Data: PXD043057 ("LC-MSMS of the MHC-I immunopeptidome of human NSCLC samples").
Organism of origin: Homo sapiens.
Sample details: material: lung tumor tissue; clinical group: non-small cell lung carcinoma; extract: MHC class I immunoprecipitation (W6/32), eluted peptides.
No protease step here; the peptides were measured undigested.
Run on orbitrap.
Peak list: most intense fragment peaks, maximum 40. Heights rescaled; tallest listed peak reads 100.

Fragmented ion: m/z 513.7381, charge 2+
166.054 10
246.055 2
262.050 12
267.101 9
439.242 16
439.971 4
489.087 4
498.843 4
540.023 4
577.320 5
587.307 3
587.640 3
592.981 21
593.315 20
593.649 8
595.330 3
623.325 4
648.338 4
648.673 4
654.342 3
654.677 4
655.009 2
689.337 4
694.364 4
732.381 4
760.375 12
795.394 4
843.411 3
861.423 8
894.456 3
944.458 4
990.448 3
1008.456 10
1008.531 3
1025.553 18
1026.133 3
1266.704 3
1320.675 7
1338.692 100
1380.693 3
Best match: ERFGQAATM(+15.99)
Confidence in the match: high
Modified residues: oxidation on M9 | Theoretical neutral mass: 1025.4600 Da | Precursor mass error: +1.6 ppm | Share of listed intensity explained: 14% | Backbone bonds with an ion: 3 of 8 | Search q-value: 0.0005 | Measured neutral mass: 1025.462 Da
Ion assignments: y1 = 166.054 | y2 = 267.101 | b6 = 689.337 | a7 = 732.381 | b7 = 760.375 | b8-H2O = 843.411 | b8 = 861.423